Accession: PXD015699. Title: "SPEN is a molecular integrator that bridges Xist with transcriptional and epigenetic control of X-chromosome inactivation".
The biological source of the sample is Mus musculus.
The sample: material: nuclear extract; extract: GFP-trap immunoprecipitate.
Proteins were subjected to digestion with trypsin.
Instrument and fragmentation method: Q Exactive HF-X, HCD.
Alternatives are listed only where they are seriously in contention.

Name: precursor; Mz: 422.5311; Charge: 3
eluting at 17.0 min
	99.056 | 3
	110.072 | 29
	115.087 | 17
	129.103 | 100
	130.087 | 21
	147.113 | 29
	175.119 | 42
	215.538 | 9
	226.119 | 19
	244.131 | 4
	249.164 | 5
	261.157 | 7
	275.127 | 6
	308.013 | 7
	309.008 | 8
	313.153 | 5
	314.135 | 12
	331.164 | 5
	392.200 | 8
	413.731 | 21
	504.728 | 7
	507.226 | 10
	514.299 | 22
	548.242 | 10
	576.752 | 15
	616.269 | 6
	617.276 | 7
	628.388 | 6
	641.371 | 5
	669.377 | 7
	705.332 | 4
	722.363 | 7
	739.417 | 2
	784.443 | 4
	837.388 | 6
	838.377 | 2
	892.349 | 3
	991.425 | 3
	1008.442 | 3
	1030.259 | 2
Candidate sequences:
1) LGSGNDSKDMNK (confident)
Mods: none
Chemical formula: C49H84N16O21S
Calculated monoisotopic mass: 1264.5718 Da
Precursor error: -0.2 ppm
Matched intensity: 50%
Bond coverage: 9 of 11
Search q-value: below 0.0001
Taxon: Mus musculus
Neutral mass: 1264.571 Da
Order taken from the database: G4-N5, S7-K8
Peaks accounted for: 129.103 [y1-H2O] | 130.087 [y1-NH3] | 147.113 [y1] | 244.131 [y2-NH3] | 261.157 [y2] | 313.153 [int(DSK-H2O)] | 331.164 [int(DSK)] | 392.200 [y3] | 504.728 [y9++] | 507.226 [y4] | 548.242 [y10++] | 576.752 [y11++] | 705.332 [y6-NH3] | 722.363 [y6] | 837.388 [y7] | 991.425 [y9-NH3] | 1008.442 [y9]